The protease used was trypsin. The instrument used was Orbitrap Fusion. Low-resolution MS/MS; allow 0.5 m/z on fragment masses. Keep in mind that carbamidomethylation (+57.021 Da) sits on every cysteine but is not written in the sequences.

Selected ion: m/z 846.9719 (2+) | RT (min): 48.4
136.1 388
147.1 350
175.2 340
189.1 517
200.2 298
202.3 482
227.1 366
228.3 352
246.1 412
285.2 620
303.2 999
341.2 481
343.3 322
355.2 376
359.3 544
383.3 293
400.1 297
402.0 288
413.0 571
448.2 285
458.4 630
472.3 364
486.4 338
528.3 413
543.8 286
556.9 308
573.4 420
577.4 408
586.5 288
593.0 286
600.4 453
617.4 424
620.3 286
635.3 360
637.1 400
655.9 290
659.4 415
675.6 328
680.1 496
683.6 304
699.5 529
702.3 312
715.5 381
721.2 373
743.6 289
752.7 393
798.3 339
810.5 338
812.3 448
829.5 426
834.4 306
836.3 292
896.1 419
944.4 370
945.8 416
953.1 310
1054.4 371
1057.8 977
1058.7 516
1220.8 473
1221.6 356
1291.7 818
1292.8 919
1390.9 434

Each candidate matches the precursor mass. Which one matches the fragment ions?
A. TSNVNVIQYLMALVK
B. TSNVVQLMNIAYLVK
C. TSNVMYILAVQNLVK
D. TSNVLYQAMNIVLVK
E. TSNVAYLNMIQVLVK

TSNVAYLNMIQVLVK (E).

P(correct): 0.99
Fragment ions: 136.1 (imm(Y)), 147.1 (y1), 189.1 (b2), 246.1 (y2), 285.2 (b3-H2O), 303.2 (b3), 359.3 (y3), 458.4 (y4), 586.5 (y5), 699.5 (y6), 1057.8 (y9), 1058.7 (y9 iso1), 1220.8 (y10), 1221.6 (y10 iso1), 1291.7 (y11), 1390.9 (y12)